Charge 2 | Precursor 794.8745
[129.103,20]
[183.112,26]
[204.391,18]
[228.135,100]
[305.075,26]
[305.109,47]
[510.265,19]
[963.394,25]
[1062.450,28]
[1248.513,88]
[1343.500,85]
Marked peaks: [(963.394, "y7"), (1062.450, "y8"), (1248.513, "y10"), (228.135, "b2"), (510.265, "b5-NH3")]
Best hit: LNIGEVNC[Carbamidomethyl]EQEQR - 0.90
Calculated mass: 1587.7311 Da | Source protein: Thioredoxin domain-containing protein (SMACR_01003, A0A8S8ZHF7) | Taxon: Sordaria macrospora | Order taken from the database: L1-N2, G4-E5, N7-R13

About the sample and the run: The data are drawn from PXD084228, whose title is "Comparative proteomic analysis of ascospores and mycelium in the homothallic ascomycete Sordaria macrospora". The sample originates from Sordaria macrospora. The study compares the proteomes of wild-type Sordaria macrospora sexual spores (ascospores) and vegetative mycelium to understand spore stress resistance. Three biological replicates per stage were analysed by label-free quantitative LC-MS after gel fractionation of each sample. Digestion protease: trypsin. Which instrument and fragmentation? Q Exactive HF and HCD.